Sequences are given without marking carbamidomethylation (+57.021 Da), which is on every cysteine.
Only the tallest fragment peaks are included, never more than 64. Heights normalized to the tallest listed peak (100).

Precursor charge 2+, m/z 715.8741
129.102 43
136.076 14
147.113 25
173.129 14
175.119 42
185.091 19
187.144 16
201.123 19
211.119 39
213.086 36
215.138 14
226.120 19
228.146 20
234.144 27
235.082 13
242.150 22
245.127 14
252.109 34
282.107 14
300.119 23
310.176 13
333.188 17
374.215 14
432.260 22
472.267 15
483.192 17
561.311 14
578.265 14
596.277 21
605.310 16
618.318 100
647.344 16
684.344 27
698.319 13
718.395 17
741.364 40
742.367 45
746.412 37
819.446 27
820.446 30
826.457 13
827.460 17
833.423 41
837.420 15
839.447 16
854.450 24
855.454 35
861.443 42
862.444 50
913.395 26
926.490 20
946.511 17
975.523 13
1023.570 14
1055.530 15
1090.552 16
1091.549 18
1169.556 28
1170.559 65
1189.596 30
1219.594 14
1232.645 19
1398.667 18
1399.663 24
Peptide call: LQNEIWSQVSAR
Posterior probability: 90%
PTMs: none
Theoretical neutral mass: 1429.7314 Da
Cleavages seen: 7 of 11
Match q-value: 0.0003
Protein match: Collagen alpha-5(VI) chain (COL6A5, A0A3Q1LXW3)
Taxon: Bos taurus
Observed mass: 1429.734 Da
Order not shown by the fragments: L1-Q2, N3-E4, S7-Q8, S10-A11
What each peak is:
175.119 → y1
228.146 → y2-H2O
242.150 → b2
333.188 → y3
432.260 → y4
647.344 → y6
833.423 → y7
946.511 → y8
1189.596 → y10

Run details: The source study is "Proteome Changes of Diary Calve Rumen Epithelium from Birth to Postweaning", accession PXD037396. The sample comes from Bos taurus. Rumen epithelium ground in liquid nitrogen, lysed in urea buffer, reduced, alkylated, acetone precipitated, trypsin digested and C18 desalted. Label-free nanoLC-MS/MS on a C18 column with a Q Exactive HF, data-dependent top-40 HCD. Experimental condition: strain: Holstein; material: rumen epithelium. The proteins were cleaved with trypsin. Run on Q Exactive HF, fragmented with HCD.